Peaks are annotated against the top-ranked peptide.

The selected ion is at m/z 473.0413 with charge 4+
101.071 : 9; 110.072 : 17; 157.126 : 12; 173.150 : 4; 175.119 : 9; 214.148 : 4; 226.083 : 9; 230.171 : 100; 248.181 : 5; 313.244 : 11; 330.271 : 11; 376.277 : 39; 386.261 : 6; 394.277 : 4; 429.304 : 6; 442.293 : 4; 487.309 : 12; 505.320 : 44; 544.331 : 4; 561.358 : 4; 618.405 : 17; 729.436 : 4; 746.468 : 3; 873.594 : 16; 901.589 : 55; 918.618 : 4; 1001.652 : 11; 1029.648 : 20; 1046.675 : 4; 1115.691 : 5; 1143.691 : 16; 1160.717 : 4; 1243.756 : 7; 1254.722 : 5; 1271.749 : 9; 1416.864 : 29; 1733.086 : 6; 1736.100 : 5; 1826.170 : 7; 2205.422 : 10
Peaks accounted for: 376.28: y1 | 505.32: y2 | 618.41: y3 | 746.47: y4 | 1416.86: y8 | 544.33: b3 | 901.59: b4 | 1029.65: b5 | 1143.69: b6 | 1271.75: b7 | 487.31: y2-H2O | 729.44: y4-NH3 | 442.29: b4-H2O++ | 1254.72: b7-NH3 | 330.27: a1 | 873.59: a4 | 1001.65: a5 | 1115.69: a6 | 1243.76: a7 | 429.30: internal AK(tmt) | 101.07: Q immonium | 230.17: whole tag
Suggested sequence: K(tmt)DAK(tmt)QNQLEK(tmt)
Match confidence: low, 60%
Competing matches: (tmt)-KDAK(tmt)QNQLEK(tmt), low, 40%
The fragments leave the site open.
From protein: Membrane-associated guanylate kinase, WW and PDZ domain-containing protein 3 (MAGI3, Q5TCQ9)
Organism: Homo sapiens
Measured neutral mass: 1888.136 Da

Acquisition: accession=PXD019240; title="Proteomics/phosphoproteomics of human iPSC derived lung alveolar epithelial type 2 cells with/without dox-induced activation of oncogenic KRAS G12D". The sample was sourced from Homo sapiens. Recorded for this sample: strain: iPSC line with NKX2-1 GFP and SFTPC tdTomato reporters; material: iPSC-derived alveolar epithelial type 2 cells; genotype: doxycycline-inducible KRAS G12D in AAVS1; extract: whole proteome; tmt mix: doxycycline vs vehicle. Protease used: trypsin. Tandem mass spectra were obtained on Q Exactive HF-X. Processing: isotope clusters collapsed and converted to charge 1; other peaks left as measured.